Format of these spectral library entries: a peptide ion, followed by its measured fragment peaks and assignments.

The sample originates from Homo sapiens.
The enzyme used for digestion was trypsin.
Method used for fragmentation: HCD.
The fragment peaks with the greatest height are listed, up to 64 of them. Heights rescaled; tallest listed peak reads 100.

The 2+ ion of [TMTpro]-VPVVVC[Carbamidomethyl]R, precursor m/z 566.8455
120.080 8
124.039 9
136.061 8
136.075 8
155.081 6
158.092 15 y1-NH3
167.081 11
169.133 35
175.119 55 y1
183.149 6
185.092 9
197.055 9
197.128 67
203.059 6
213.086 8
227.843 25
230.170 21
233.059 7
233.180 7
260.106 8
261.054 12
272.172 11
274.690 11
296.196 44 internal-PVV
305.214 40 tag ion
318.123 33 y2-NH3
335.149 10 y2
367.270 7
376.287 30 a1
388.287 12
395.264 18 internal-PVVV
404.282 74 b1
417.190 14 y3-NH3
434.217 6 y3
451.319 53
469.250 10
533.285 8 y4
537.317 12
547.368 7
548.372 41
562.351 7
572.408 6 a3
579.376 7
600.403 27 b3
638.396 8
699.471 18 b4
712.378 20 y6-NH3
729.405 100 y6
760.451 8
798.539 8 b5
903.520 6
913.492 6
917.507 7
918.512 12
954.516 7
957.528 6
970.546 33
971.544 80
972.477 6
972.543 92
975.553 52
977.493 10
978.560 52
999.537 6
P(correct): 99%

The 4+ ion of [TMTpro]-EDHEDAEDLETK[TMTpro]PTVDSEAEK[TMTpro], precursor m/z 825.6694
181.097 5 internal-PT-H2O
199.107 5 internal-PT
227.844 10
230.170 16
233.180 8
305.213 28 tag ion
329.677 19
343.675 19 b3^2
388.287 24
394.199 8
408.196 18 b4^2
413.201 5 internal-PTVD
434.256 7 b1
451.319 44 y1
461.302 5
465.208 6
465.709 71 b5^2
487.230 5
500.727 5
501.227 30 b6^2
516.345 6 internal-TK[TMTpro]-H2O
534.356 8 internal-TK[TMTpro]
549.282 33 b2
551.750 7
562.349 5 y2-H2O
565.748 28 b7^2
580.361 21 y2
609.388 20
614.256 10 b8-H2O^2
622.761 5
623.262 100 b8^2
640.338 5 y9^2
645.388 6 internal-ETK[TMTpro]-H2O
651.398 25 y3
658.346 5 a3
663.397 6 internal-ETK[TMTpro]
665.807 5
668.332 18 b3-H2O
674.327 4
679.804 20 b9^2
686.342 12 b3
744.324 23 b10^2
776.424 5
780.439 6 y4
785.842 8 b11-H2O^2
807.453 9
815.383 6 b4
856.489 11 y10^2
867.472 14 y5
907.011 13 y11^2
930.408 7 b5
962.526 5 y12-H2O^2
971.533 12 y12^2
982.498 12 y6
997.002 4
1001.994 6 b12-H2O^2
1011.000 18 b12^2
1028.074 7 y13^2
1085.585 8 y14^2
1150.111 5 y15^2
1243.141 4 y17^2
1245.516 7 b8
1261.652 5 y9-H2O
1279.666 39 y9
P(correct): 99%